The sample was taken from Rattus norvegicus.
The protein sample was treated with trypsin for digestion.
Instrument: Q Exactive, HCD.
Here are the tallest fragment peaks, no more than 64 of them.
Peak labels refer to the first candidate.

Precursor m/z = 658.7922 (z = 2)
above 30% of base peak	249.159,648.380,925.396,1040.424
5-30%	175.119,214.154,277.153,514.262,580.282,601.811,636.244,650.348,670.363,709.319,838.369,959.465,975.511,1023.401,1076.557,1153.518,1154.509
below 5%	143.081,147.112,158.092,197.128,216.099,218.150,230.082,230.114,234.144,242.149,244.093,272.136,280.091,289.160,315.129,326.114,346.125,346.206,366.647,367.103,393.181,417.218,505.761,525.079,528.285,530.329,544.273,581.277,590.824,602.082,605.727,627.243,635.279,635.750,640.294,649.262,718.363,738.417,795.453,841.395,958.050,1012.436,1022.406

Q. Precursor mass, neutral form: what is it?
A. 1315.570 Da, the result of (m/z minus 1.00728) times 2.

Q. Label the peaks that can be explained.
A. 175.12: y1 +R, 289.16: y2 +N, 417.22: y3 +Q, 580.28: y4 +Y, 709.32: y5 +E, 838.37: y6 +E, 925.40: y7 +S, 1040.42: y8 +D, 1153.52: y9 +L, 277.15: b2 +YL, 158.09: y1-NH3, 272.14: y2-NH3, 1022.41: y8-H2O, 1023.40: y8-NH3, 249.16: a2, 346.13: internal SEE

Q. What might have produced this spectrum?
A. YLDSEEYQNR, very strong, 99%
Further peaks fit a co-eluting peptide: QLTSTQEALQAK/2 at m/z 659.35, with 147.11: y1, 218.15: y2, 242.15: b2, 346.21: y3, 530.33: y5, 975.51: y9, 1076.56: y10